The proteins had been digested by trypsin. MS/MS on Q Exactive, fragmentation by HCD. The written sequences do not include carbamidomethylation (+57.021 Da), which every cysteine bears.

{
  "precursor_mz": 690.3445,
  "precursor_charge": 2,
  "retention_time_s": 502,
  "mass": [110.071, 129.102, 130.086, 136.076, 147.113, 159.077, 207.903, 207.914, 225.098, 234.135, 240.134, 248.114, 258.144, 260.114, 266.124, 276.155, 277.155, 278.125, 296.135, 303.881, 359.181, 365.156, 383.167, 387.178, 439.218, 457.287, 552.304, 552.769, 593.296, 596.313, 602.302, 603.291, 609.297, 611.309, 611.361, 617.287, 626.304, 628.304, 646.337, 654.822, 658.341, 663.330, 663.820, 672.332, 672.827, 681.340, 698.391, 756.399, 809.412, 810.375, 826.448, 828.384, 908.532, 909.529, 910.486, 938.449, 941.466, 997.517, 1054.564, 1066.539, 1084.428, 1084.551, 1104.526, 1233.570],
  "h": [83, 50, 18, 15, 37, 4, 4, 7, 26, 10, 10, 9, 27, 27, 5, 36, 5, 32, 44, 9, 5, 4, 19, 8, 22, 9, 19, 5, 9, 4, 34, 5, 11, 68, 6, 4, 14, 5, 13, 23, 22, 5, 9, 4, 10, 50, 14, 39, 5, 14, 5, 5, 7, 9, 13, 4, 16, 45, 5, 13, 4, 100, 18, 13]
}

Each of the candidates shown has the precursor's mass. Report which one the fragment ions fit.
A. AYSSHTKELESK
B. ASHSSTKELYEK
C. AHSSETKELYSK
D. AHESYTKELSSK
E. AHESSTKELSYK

B. Match counts for b and y ions: 4 for A, 19 for B, 8 for C, 4 for D and 4 for E.

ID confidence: very high
Fragment ions: {"y9": 1084.551, "imm H": 110.071, "y10++": 611.309, "y5": 681.340, "y1-H2O": 129.102, "y8": 997.517, "b3": 296.135, "y1": 147.113, "y2": 276.155, "y10-H2O++": 602.302, "b3-H2O": 278.125, "y2-H2O": 258.144, "int SH": 225.098, "y11++": 654.822, "y3": 439.218, "y4": 552.304, "b4": 383.167, "b10": 1104.526, "y1-NH3": 130.086, "b9": 941.466, "imm Y": 136.076, "b8-H2O": 810.375, "b11": 1233.570, "y7": 910.486, "y9-H2O": 1066.539, "b10++": 552.769, "y5-H2O": 663.330, "int LY": 277.155, "b8": 828.384, "b4-H2O": 365.156, "b2": 159.077, "b11++": 617.287}